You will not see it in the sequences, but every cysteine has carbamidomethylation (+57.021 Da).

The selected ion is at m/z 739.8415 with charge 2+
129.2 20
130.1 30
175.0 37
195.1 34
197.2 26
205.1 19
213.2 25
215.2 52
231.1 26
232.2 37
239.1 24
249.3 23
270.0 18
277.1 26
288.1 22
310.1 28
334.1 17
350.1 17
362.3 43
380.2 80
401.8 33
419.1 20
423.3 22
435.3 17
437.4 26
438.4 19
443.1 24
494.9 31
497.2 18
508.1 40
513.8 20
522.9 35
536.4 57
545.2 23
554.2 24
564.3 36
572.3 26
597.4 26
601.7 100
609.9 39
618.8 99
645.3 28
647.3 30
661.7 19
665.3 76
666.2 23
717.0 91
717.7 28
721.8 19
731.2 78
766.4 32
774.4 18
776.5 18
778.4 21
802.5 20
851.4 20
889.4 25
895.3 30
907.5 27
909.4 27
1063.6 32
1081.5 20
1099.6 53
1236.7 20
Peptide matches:
- EIHGDLLEHTEGE (99%)
PTMs: none; Elemental formula: C62H95N17O25; Precursor mass error: -0.0 ppm; Bonds covered: 9 of 12; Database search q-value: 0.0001; Protein: DNA-directed RNA polymerase subunit omega (rpoZ, A0QWT1); Protein positions: 95-107; Protein's organism: Mycolicibacterium smegmatis; Order not shown by the fragments: E1-I2, D5-L6, G12-E13
Assignments:
618.8	y11++
380.2	b3+
731.2	precursor-H2O++
665.3	b6+
1099.6	y10+
215.2	a2+
362.3	b3-H2O+
522.9	b9++
647.3	b6-H2O+
130.1	y1-H2O+
909.4	y8-H2O+
907.5	b8+
437.4	b4+
572.3	y5+
889.4	b8-H2O+
554.2	y5-H2O+
666.2	b6+ iso1
778.4	b7+
1236.7	y11+
419.1	b4-H2O+
1081.5	y10-H2O+
205.1	y2+
334.1	y3+
435.3	y4+

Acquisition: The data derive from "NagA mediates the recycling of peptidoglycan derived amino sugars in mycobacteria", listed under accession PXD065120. The sample comes from Mycolicibacterium smegmatis. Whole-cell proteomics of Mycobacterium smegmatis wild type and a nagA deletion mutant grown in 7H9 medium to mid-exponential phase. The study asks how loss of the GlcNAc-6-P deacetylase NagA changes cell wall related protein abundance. Experimental condition: material: whole cells; medium: Middlebrook 7H9; time: mid-exponential phase (OD600 0.8); genotype: nagA deletion mutant. The enzyme used for digestion was trypsin. Instrument for these spectra: Orbitrap Fusion. Fragments were measured at unit resolution, so match them within 0.5 m/z.